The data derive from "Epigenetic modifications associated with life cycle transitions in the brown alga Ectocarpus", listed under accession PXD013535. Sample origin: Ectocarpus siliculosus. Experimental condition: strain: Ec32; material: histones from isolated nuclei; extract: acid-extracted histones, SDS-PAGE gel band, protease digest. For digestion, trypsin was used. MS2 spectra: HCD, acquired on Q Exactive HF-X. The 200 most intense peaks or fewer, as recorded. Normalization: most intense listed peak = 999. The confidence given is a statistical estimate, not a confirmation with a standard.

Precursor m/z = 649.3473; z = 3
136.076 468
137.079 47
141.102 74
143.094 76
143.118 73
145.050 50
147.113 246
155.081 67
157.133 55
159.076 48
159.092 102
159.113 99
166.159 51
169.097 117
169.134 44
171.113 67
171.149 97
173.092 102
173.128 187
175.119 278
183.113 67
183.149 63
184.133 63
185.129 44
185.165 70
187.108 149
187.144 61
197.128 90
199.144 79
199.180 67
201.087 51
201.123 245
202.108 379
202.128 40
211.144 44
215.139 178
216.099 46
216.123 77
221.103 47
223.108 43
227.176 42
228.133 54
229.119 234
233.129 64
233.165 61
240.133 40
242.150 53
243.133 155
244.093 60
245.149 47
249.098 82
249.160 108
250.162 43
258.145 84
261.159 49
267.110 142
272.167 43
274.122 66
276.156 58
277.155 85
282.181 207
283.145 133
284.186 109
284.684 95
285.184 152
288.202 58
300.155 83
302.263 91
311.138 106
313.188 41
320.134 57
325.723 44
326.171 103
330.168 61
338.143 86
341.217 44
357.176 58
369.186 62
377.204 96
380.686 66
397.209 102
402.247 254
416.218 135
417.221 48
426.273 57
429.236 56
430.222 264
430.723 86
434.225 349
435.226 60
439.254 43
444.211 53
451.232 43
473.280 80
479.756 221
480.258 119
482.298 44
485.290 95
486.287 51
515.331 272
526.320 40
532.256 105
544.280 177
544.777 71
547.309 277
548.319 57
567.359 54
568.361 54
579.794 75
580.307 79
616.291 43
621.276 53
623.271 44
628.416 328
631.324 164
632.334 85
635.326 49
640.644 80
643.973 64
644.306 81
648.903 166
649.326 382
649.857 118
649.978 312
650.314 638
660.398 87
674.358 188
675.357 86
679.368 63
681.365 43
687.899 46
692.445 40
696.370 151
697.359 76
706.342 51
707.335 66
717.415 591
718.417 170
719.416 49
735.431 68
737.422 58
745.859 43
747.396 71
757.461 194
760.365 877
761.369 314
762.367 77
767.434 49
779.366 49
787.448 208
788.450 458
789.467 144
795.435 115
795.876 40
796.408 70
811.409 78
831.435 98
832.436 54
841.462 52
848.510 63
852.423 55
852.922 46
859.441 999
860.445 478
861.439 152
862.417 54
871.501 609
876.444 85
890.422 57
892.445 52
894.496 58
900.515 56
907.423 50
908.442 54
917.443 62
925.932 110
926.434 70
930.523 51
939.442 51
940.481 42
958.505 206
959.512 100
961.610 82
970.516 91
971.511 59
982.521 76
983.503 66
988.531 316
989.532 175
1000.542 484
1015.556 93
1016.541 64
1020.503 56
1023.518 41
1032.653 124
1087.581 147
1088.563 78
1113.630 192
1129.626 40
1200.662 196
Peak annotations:
ion	m/z
y(1) +K	147.113
y(2) +E	276.156
y(3) +T	377.204
y(4) +G	434.225
y(5) +L	547.309
y(6) +L	660.398
y(7) +G	717.415
y(8) +A	788.450
y(10) +EA	988.531
b(4)	532.256
b(5) +V	631.324
b(6) +E	760.365
b(6)^2	380.686
b(7) +V	859.441
b(7)^2	430.222
b(8) +V	958.505
b(8)^2	479.756
b(9)^2 +E	544.280
b(10)^2 +A	579.794
y(2)-H2O	258.145
y(4)-H2O	416.218
y(10)-H2O	970.516
b(6)-CH4SO	696.370
b(7)-CH4SO	795.435
a(7)	831.435
int(AGL)	242.150
int(VEA)	300.155
int(AAGL)	313.188
int(GLLG)	341.217
y(4)-H2O 13C	417.221
b(7)^2 13C	430.723
y(4) 13C	435.226
b(8)^2 13C	480.258
b(9)^2 13C	544.777
y(7) 13C	718.417
y(7) 13C2	719.416
b(6) 13C	761.369
b(6) 13C2	762.367
a(7) 13C	832.436
b(7) 13C	860.445
b(8) 13C	959.512
y(10)-H2O 13C	971.511
y(10) 13C	989.532
Peptide matches: {"RM[+15.9949]LDVEVVEAAGLLGTEK": 0.99}
PTMs: oxidation on M2; Chemical formula: C83H144N22O29S; Precursor error: +0.5 ppm; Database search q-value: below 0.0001; From protein: C2 domain-containing protein (Esi_0145_0010, D8LF87); Species: Ectocarpus siliculosus; Neutral mass: 1945.020 Da; Order not fixed by the main ion series: R1-D4